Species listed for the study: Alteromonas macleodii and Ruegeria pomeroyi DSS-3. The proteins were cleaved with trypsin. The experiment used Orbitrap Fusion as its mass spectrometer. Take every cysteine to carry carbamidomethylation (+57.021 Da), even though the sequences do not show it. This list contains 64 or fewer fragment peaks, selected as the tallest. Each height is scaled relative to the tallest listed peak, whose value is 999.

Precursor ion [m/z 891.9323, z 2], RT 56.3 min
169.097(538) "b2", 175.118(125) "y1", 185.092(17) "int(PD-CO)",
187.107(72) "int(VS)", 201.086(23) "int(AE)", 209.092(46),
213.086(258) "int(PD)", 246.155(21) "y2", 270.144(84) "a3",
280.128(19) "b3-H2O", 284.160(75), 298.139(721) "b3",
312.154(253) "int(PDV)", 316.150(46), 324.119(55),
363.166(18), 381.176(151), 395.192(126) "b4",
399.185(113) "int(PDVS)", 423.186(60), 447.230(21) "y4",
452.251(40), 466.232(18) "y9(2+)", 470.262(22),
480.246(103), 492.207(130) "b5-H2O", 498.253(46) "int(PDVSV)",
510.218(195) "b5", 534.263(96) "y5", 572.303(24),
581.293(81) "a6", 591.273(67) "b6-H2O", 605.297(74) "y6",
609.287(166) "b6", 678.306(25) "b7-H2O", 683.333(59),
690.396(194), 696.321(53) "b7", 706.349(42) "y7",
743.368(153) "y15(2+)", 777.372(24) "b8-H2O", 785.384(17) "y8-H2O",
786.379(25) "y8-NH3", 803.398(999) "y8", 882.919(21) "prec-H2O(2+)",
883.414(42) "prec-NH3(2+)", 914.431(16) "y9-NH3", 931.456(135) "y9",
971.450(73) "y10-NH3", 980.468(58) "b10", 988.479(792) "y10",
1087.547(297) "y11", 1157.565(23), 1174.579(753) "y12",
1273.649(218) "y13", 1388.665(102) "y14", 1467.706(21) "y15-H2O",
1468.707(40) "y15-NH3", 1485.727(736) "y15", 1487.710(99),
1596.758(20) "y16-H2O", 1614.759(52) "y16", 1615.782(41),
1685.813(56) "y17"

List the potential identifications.
PAEPDVSVGQPTASSNAR
Est. probability: 0.99

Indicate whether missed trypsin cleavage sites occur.
No site was missed.